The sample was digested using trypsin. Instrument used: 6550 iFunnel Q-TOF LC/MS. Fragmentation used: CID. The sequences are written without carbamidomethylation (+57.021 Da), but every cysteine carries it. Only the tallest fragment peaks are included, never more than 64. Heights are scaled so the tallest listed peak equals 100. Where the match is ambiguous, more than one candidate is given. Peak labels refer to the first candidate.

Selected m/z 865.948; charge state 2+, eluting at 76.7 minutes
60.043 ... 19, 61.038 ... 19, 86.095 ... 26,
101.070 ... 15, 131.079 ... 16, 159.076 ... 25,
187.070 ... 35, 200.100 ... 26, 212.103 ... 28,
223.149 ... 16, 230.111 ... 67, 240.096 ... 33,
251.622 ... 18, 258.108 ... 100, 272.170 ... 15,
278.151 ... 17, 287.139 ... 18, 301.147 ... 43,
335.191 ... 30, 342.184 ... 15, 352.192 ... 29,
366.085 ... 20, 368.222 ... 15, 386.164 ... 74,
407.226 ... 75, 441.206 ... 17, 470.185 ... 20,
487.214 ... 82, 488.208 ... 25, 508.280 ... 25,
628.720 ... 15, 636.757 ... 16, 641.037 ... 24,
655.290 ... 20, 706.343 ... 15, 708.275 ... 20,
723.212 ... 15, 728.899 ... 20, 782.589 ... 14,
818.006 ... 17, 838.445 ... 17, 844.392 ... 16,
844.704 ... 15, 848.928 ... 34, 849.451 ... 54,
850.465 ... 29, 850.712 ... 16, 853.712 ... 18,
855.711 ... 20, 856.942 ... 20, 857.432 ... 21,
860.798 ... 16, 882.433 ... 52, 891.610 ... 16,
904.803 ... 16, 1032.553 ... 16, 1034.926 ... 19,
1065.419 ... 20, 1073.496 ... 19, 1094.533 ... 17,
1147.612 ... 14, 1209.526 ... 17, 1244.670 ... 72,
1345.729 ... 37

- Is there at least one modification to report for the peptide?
  Yes. Reportable: acetylation on the N-terminus.

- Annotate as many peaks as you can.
  407.226 (y3 +PYK) | 508.280 (y4 +T) | 849.451 (y7 +PLM) | 1147.612 (y10 +ANI) | 1244.670 (y11 +P) | 1345.729 (y12 +T) | 187.070 (b2 +[+42.0106]-GS) | 258.108 (b3 +A) | 386.164 (b4 +Q) | 487.214 (b5 +T) | 882.433 (b9) | 240.096 (b3-H2O) | 470.185 (b5-NH3) | 159.076 (a2) | 230.111 (a3) | 856.942 (precursor-H2O²⁺) | 857.432 (precursor-NH3²⁺) | 200.100 (AQ internal) | 342.184 (PLM internal) | 60.043 (imm S) | 86.095 (imm L/I) | 101.070 (imm Q)

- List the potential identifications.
  [+42.0106]-GSAQTPANIPLMTPYK
Estimated confidence: near certain, 99%

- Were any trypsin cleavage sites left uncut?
  No, none.

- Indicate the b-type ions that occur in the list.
  b2, b3, b4, b5 and b9.

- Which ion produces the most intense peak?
  m/z 258.108 is b3: the first 3 residues (GSA), charge 1+.